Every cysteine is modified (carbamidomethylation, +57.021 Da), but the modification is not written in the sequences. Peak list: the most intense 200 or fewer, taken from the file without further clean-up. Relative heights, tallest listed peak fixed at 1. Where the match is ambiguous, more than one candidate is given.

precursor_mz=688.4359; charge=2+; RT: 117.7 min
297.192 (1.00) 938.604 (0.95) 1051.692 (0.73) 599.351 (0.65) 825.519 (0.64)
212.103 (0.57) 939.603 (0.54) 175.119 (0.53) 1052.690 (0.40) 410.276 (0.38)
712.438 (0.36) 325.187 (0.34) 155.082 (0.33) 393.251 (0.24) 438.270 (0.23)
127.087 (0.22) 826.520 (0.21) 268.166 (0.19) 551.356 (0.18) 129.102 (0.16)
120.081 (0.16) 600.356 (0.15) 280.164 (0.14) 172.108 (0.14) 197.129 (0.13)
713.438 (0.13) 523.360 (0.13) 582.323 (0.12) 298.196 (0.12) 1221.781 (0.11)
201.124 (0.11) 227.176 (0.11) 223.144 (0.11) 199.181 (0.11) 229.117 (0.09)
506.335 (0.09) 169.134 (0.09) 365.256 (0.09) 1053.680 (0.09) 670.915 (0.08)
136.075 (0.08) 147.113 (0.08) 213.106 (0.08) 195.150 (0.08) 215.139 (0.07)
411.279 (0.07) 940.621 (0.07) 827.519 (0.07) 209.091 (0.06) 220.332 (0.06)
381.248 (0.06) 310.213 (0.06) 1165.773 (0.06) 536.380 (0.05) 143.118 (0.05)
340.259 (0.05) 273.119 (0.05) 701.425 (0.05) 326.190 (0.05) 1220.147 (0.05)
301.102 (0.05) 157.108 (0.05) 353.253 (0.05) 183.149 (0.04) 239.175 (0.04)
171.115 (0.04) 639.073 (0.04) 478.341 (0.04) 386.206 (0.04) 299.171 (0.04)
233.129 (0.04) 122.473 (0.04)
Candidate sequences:
1. GPGLIILLPVIDR - 99%
PTMs: none | Molecular formula: C65H114N16O16 | Precursor error: -1.9 ppm | Share of listed intensity explained: 80% | Cleavages seen: 8 of 12 | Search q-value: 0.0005 | Precursor neutral mass: 1374.857 Da | Order not shown by the fragments: G1-P2, P9-D12
Fragment ions: a4 297.192, y8 938.604, y9 1051.692, y5 599.351, y7 825.519, b3 212.103, y8 M+1 939.603, y1 175.119, y9 M+1 1052.690, a5 410.276, y6 712.438, b4 325.187, b2 155.082, b5 438.270, a2 127.087, y7 M+1 826.520, int(PGL) 268.166, b6 551.356, y5 M+1 600.356, int(PV) 197.129, y6 M+1 713.438, a6 523.360, y5-NH3 582.323, a4 M+1 298.196, int(ID-CO) 201.124, int(LI) 227.176, int(LI-CO) 199.181, int(ID) 229.117, int(PV-CO) 169.134, b3 M+1 213.106, a5 M+1 411.279, y7 M+2 827.519, int(PGLI) 381.248, int(LPV) 310.213, int(LII) 340.259, y2-NH3 273.119, b4 M+1 326.190, y1-H2O 157.108, y3-NH3 386.206

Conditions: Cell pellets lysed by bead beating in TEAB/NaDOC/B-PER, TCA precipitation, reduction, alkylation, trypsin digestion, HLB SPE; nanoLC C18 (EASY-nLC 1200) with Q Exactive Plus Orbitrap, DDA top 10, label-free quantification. Digestion of the proteins employed trypsin. Peptide fragmentation: HCD.